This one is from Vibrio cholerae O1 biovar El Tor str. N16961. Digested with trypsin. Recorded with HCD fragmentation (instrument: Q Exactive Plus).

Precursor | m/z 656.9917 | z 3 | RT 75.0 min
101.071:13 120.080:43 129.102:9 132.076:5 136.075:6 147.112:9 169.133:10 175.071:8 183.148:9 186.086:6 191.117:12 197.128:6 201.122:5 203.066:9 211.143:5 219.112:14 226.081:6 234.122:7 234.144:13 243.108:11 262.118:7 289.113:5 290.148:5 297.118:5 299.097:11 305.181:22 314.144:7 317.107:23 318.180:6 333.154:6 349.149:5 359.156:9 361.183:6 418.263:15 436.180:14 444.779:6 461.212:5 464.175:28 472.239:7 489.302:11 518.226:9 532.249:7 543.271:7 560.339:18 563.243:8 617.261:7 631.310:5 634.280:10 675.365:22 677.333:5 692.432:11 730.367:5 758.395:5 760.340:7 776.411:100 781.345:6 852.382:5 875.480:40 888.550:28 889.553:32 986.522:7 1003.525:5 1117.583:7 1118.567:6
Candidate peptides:
* DSNFVAFANQVTDAALASK, very strong
Modified residues: none | Monoisotopic mass: 1967.9589 Da | Intensity explained: 74% | Bond coverage: 16 of 18 | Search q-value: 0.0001 | From protein: Elongation factor Ts (tsf, Q9KPV3) | Residues: 85-103 | Protein's organism: Vibrio cholerae | Neutral mass: 1967.953 Da | Order not shown by the fragments: D1-S2, N9-Q10
Matched peaks: 147.112: y1, 234.144: y2, 305.181: y3, 418.263: y4, 489.302: y5, 560.339: y6, 675.365: y7, 776.411: y8, 875.480: y9, 1117.583: y11, 203.066: b2, 317.107: b3, 464.175: b4, 563.243: b5, 634.280: b6, 781.345: b7, 852.382: b8, 129.102: y1-H2O, 201.122: y4-NH3^2, 758.395: y8-H2O, 299.097: b3-H2O, 617.261: b6-NH3, 175.071: a2, 289.113: a3, 436.180: a4, 186.086: internal AN, 191.117: internal AF-CO, 219.112: internal AF, 234.122: internal NF-CO, 243.108: internal NQ, 262.118: internal NF, 290.148: internal AFA, 314.144: internal ANQ, 318.180: internal FVA, 333.154: internal FAN, 349.149: internal SNF, 359.156: internal TDAA, 361.183: internal NFV, 461.212: internal FANQ, 101.071: imm(Q), 120.080: imm(F)